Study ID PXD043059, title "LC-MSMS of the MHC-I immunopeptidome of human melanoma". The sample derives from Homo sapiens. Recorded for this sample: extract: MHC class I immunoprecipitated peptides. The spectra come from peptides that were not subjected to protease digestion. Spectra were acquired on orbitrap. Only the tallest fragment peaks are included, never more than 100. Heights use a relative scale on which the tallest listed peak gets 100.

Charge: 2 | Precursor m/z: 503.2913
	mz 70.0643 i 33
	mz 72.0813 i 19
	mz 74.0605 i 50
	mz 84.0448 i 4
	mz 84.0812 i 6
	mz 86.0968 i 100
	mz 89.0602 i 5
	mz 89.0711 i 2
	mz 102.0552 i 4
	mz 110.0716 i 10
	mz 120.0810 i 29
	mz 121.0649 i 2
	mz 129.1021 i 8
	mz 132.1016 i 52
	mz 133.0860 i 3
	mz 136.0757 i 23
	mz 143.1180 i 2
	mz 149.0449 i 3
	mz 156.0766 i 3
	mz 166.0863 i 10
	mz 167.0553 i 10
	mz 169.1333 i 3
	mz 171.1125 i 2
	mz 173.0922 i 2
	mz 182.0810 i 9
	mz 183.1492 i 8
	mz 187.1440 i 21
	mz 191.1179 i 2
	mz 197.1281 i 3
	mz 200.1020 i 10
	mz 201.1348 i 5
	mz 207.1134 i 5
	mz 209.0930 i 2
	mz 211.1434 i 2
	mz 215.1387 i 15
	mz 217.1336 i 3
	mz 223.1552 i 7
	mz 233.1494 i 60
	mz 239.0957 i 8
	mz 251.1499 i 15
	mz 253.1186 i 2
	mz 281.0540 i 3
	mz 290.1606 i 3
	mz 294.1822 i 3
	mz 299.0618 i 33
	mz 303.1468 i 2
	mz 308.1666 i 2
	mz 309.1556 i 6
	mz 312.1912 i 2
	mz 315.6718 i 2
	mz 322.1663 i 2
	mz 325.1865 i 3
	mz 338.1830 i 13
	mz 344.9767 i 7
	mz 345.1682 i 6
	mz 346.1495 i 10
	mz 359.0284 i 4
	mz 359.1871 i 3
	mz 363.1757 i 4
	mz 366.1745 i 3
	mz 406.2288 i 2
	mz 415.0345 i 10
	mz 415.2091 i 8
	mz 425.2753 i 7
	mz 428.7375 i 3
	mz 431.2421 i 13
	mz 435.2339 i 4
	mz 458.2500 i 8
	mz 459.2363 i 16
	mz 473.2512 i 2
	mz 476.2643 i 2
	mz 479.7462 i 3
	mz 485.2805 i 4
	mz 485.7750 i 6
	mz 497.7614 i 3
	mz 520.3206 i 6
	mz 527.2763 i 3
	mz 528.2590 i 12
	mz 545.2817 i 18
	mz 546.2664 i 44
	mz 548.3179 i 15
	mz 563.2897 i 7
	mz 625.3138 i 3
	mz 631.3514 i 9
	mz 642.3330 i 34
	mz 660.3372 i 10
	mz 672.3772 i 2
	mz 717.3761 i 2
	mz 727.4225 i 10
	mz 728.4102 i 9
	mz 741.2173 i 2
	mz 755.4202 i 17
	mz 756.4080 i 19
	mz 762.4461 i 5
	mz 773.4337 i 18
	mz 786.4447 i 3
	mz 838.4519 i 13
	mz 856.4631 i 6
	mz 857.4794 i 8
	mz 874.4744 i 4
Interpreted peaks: [(132.1016, "y1"), (233.1494, "y2"), (363.1757, "b3"), (476.2643, "b4"), (563.2897, "b5"), (660.3372, "b6"), (773.4337, "b7"), (874.4744, "b8"), (215.1387, "y2-H2O"), (425.2753, "y4-H2O"), (762.4461, "y7-H2O"), (209.0930, "b2-NH3"), (345.1682, "b3-H2O"), (346.1495, "b3-NH3"), (458.2500, "b4-H2O"), (459.2363, "b4-NH3"), (545.2817, "b5-H2O"), (546.2664, "b5-NH3"), (642.3330, "b6-H2O"), (322.1663, "b6-NH3++"), (755.4202, "b7-H2O"), (756.4080, "b7-NH3"), (856.4631, "b8-H2O"), (428.7375, "b8-H2O++"), (183.1492, "internal PL-CO"), (211.1434, "internal PL"), (223.1552, "internal HI-CO"), (251.1499, "internal HI"), (294.1822, "internal PLT-H2O"), (312.1912, "internal PLT"), (338.1830, "internal HIS"), (435.2339, "internal PHIS"), (70.0643, "Imm-P"), (74.0605, "Imm-T"), (84.0448, "Imm-Q-NH3"), (86.0968, "Imm-L/I"), (110.0716, "Imm-H")]
Possible identities:
- QPHISPLTI, probability 0.99
Modified residues: none; Chemical formula: C46H76N12O13; Precursor error: +2.5 ppm; Bonds covered: 6 of 8; Protein: Forkhead box protein K2 (FOXK2, Q01167); Position in protein: 176-184; Protein's organism: Homo sapiens; Order not fixed by the main ion series: Q1-H3